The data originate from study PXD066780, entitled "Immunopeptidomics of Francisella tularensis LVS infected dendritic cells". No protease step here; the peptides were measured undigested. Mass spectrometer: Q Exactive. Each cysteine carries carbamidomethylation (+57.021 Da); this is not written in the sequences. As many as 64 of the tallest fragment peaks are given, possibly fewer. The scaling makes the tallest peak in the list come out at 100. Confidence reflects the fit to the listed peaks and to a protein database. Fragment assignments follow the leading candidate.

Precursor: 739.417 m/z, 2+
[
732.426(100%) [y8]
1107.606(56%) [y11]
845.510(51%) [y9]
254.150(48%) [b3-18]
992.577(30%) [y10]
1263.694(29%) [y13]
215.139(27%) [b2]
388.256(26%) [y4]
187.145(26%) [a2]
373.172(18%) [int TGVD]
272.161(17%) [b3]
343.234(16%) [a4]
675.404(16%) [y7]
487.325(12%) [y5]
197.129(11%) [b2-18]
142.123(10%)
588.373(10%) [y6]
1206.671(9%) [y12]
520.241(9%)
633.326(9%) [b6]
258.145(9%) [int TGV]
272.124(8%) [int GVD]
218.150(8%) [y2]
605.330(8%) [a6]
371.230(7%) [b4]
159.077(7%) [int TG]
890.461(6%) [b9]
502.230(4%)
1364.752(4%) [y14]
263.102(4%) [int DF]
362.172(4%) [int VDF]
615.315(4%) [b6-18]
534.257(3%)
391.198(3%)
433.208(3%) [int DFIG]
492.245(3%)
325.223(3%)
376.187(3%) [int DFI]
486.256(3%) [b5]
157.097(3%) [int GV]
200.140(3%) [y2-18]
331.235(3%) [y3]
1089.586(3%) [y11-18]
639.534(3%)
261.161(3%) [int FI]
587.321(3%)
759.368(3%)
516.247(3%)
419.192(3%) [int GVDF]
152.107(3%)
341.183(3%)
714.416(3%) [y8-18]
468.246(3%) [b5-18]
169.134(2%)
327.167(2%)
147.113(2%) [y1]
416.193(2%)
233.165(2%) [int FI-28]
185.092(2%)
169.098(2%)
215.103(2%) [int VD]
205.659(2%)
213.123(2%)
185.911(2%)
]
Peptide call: ITGVDFIGSTVGLAK 99%
Modifications: none
Calculated mass: 1476.8188 Da
Source protein: Disintegrin and metalloproteinase domain-containing protein 8 (Adam8, Q05910)
Residues: 286-300
Protein's organism: Mus musculus